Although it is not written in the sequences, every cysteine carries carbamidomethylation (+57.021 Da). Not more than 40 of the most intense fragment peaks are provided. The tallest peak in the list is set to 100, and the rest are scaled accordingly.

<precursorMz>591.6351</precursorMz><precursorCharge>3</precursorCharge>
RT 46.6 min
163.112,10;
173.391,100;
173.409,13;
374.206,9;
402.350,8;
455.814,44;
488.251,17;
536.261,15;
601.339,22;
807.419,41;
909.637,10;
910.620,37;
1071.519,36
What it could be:
#1 PYLNLTPETWYFTK | 90%
PTMs: none
Calculated monoisotopic mass: 1771.8821 Da
Precursor error: +0.8 ppm
Intensity explained: 27%
Cleavages seen: 4 of 13
Protein: Periplasmic oligopeptide-binding protein (oppA, A0A0D8FXN5)
Residues: 613-626
Stretches of unproven order: P1-L3, P7-K14
Explained peaks: y8 at 1071.52, y8^2+ at 536.26, b3 at 374.21, b4 at 488.25, b5 at 601.34

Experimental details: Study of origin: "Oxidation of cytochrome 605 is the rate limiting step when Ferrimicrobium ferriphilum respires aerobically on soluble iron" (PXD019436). This one is from Ferrimicrobium acidiphilum DSM 19497. The sample: run type: fraction series; strain: DSM 19497; material: cells; fraction: basic reverse phase fraction 02. The peptides come from proteins digested with trypsin. For these measurements the instrument was Orbitrap Fusion and fragmentation was done by HCD.